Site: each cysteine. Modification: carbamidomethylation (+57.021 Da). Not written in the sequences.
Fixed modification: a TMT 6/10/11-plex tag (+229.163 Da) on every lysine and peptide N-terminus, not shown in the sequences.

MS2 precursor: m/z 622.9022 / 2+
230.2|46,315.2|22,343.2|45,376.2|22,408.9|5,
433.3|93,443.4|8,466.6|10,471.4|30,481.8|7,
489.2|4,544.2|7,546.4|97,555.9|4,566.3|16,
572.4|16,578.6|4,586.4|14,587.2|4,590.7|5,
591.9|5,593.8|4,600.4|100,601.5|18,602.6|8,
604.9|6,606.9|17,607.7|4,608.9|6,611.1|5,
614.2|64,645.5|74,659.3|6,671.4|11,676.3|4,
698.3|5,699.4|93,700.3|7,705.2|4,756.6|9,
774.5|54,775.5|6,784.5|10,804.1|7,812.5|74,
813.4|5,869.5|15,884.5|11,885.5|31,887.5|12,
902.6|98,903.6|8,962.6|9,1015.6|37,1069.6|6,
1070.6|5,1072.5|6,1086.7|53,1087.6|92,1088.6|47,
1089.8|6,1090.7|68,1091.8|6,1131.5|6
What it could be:
1) LQEVIGK: confident
Molecular formula: C51[13C]8H103N11[15N]2O15; Precursor mass error: -0.6 ppm; Intensity explained: 62%; Protein match: Nesprin-2 (SYNE2, Q8WXH0); Location: 5337-5343; Species: Homo sapiens
Ions assigned: 600.4 b3, 902.6 y6, 546.4 y3, 433.3 y2, 699.4 b4, 645.5 y4, 812.5 b5, 614.2 p-H2O²⁺, 774.5 y5, 343.2 b1, 471.4 b2, 315.2 a1, 376.2 y1, 601.5 b3 isotope, 572.4 a3, 869.5 b6, 884.5 y6-H2O, 784.5 a5, 756.6 y5-H2O, 903.6 y6 isotope, 443.4 a2, 700.3 b4 isotope, 775.5 y5 isotope, 813.4 b5 isotope

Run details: The material is from Homo sapiens. Recorded for this sample: fraction: 18. The protein sample was treated with trypsin for digestion. Spectra from Orbitrap Fusion Lumos, fragmentation method CID. The fragment scans are low resolution (about ±0.5 m/z).